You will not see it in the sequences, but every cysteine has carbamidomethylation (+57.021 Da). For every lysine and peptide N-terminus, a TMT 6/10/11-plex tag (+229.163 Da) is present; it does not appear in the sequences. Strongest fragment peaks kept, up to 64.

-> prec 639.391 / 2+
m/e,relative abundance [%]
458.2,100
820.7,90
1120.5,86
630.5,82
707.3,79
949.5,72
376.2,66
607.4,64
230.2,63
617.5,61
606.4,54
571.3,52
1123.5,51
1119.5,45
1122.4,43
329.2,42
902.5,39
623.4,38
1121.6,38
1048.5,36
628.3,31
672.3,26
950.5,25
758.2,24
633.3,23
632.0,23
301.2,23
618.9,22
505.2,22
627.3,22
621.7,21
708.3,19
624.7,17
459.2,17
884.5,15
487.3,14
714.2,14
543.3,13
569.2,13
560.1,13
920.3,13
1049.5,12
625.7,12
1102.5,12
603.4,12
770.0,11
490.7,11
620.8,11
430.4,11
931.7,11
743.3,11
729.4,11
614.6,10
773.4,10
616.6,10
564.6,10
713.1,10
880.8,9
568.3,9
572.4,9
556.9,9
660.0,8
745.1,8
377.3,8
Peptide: VEITTEK (prob. 50%) / VELTTEK (prob. 50%)
The sequence fits with Ile and with Leu.
Precursor neutral mass: 1276.767 Da
Explained peaks for the first candidate:
458.2  b2
630.5  parent-H2O(2+)
707.3  y4
949.5  y6
376.2  y1
606.4  y3
571.3  b3
329.2  b1
902.5  b6
672.3  b4
950.5  y6 13C
301.2  a1
505.2  y2
708.3  y4 13C
459.2  b2 13C
884.5  b6-H2O
487.3  y2-H2O
543.3  a3
773.4  b5
572.4  b3 13C
377.3  y1 13C

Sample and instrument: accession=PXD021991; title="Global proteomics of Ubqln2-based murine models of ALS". Organisms in this study: Homo sapiens and Mus musculus. The study asks how loss or mutation of the proteasome shuttle UBQLN2, linked to familial ALS/FTD, changes the proteome of mouse neural tissue. This dataset is one TMT10-plex of hippocampus from Ubqln2 knockout and wild-type littermate male mice. It was split into 12 high-pH reversed-phase fractions, each analysed by SPS-MS3. Experimental condition: material: hippocampus; tmt channels: Ubqln2 knockout and wild type littermates mixed; method: TMT10-plex SPS-MS3, Orbitrap Fusion; fraction: 4. Proteolysis: trypsin. Fragmentation technique: CID. The fragment scans are low resolution (about ±0.5 m/z).